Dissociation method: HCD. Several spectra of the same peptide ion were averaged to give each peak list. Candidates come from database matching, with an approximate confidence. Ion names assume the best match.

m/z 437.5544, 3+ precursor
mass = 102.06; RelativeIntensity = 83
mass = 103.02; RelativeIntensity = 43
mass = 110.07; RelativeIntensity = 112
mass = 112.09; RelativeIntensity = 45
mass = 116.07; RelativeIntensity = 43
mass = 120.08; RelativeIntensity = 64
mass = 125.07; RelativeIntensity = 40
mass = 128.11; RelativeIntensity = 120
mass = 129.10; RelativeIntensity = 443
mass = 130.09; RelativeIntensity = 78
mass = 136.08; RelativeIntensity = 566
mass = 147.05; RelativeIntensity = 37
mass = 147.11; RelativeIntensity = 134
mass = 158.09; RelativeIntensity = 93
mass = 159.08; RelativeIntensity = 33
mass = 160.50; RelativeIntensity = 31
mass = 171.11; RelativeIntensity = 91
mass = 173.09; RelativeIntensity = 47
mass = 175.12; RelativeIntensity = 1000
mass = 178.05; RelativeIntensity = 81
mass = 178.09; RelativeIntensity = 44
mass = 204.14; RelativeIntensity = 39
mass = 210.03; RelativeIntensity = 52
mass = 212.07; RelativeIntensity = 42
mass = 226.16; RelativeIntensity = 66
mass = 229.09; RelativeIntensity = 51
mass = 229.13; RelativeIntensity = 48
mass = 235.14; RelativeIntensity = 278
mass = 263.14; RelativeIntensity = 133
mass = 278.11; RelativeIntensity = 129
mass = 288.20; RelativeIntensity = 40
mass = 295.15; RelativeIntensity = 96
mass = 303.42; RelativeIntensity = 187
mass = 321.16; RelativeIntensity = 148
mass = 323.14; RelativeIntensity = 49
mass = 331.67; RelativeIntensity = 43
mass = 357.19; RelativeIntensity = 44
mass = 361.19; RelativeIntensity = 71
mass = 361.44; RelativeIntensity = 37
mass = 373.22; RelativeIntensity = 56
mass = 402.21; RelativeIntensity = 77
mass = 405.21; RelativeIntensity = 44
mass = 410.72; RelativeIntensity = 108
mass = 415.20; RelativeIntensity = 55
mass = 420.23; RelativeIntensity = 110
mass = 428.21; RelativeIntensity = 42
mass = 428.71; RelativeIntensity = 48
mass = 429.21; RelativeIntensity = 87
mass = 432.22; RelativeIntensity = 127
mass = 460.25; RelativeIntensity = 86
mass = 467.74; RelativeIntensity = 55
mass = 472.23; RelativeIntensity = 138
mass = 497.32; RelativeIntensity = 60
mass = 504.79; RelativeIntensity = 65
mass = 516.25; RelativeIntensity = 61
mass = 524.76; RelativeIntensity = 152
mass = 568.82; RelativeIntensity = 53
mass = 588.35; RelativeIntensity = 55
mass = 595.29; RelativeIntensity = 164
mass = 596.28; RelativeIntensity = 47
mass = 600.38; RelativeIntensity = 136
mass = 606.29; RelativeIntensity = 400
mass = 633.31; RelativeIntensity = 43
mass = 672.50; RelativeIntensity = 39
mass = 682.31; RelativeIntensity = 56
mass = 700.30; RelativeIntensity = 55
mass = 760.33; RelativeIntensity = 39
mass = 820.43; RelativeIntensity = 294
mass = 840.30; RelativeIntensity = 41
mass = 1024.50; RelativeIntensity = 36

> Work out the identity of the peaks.
175.12	y1 +R
361.19	y3 +GE
432.22	y4 +A
595.29	y5 +Y
820.43	y7 +PK
410.72	y7 2+
467.74	y8 2+ +N
524.76	y9 2+ +N
606.29	y10 2+ +Y
263.14	b2 +VY
158.09	y1-NH3
516.25	y9-NH3 2+
235.14	a2
226.16	PK internal
229.09	NN internal
278.11	YN internal
420.23	KYAG internal
460.25	PKYA internal
102.06	immonium E
112.09	immonium R-NH3
136.08	immonium Y
596.28	y5 iso1

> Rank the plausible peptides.
VYNNPKYAGER, 0.99

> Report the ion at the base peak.
m/z: 175.12 | Ion: y1 | Description: the last residue (R), charge 1+